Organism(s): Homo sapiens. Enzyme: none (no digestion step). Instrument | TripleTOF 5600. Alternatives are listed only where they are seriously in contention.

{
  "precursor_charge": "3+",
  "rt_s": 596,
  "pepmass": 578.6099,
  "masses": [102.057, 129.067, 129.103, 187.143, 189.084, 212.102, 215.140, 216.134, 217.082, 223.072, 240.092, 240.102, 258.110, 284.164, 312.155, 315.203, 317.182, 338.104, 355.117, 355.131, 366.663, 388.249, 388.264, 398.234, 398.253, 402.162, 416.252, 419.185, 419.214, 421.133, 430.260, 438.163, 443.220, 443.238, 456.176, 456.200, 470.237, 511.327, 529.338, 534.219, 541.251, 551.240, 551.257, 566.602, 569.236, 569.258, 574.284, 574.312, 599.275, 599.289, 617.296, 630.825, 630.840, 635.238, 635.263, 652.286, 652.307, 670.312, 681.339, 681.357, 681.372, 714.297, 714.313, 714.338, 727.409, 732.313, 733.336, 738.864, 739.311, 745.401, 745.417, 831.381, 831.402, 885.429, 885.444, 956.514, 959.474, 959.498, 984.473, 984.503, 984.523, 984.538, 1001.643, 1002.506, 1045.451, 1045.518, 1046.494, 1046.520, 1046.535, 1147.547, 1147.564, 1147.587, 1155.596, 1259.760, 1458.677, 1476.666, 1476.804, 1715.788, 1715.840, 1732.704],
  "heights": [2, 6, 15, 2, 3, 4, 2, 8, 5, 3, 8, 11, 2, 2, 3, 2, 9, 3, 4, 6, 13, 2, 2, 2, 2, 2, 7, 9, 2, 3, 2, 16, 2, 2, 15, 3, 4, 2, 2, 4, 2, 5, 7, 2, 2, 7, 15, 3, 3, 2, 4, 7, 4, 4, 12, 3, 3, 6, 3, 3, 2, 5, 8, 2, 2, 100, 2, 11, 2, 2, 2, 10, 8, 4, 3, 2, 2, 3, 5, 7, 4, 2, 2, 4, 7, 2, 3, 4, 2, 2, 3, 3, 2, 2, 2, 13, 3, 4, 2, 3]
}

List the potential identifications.
EQDTITSKVPTDRED (confidence 99%)

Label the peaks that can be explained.
102.057: a1; 187.143: internal TI-CO; 189.084: internal TS; 215.140: internal TI; 216.134: internal SK; 217.082: internal DT; 240.102: b2-H2O; 258.110: b2; 315.203: internal SKV; 317.182: internal TSK; 355.131: b3-H2O; 366.663: y6++; 402.162: y3-NH3; 416.252: internal TSKV; 419.185: y3; 430.260: internal ITSK; 443.220: b8-H2O++; 456.176: b4-H2O; 470.237: internal PTDR; 534.219: y4; 569.258: b5-H2O; 574.284: y10++; 599.275: internal PTDRE; 630.825: y11++; 635.263: y5; 670.312: b6-H2O; 681.357: y12++; 714.313: y6-H2O; 732.313: y6; 738.864: y13++; 831.381: y7; 885.429: b8-H2O; 959.474: y8; 984.503: b9-H2O; 1002.506: b9; 1046.520: y9; 1147.564: y10; 1458.677: y13-H2O

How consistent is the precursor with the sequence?
m/z calculated: 578.6111. Resulting error: -2.1 ppm.

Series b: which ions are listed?
b2 and b9.

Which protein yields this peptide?
Semaphorin-4D (SEMA4D, Q92854), residues 818 to 832.

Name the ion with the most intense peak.
For m/z 732.313, the assignment is y6: the last 6 residues (PTDRED), charge 1+.